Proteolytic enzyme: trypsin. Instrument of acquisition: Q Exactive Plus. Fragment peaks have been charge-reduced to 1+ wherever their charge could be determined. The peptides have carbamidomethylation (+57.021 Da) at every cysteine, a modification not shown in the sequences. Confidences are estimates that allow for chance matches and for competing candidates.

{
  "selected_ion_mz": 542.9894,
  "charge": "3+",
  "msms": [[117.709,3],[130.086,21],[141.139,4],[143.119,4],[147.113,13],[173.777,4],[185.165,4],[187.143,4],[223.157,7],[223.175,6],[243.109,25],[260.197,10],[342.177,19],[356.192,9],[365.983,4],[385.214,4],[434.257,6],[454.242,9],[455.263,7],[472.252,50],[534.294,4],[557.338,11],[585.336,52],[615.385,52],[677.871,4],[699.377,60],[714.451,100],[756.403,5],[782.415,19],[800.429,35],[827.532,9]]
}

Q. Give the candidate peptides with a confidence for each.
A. REVSLNTLVNQILK
Posterior probability: 0.99
Competing matches: none

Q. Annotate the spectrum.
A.
130.086: y1-NH3
147.113: y1
187.143: y3²⁺
243.109: NQ internal
260.197: y2
342.177: VNQ internal
356.192: NQI internal
385.214: b3
454.242: b4-H2O
455.263: LVNQ internal
472.252: b4
557.338: a5
585.336: b5
615.385: y5
699.377: b6
714.451: y6
782.415: b7-H2O
800.429: b7
827.532: y7

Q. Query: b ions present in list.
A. b3, b4, b5, b6 and b7.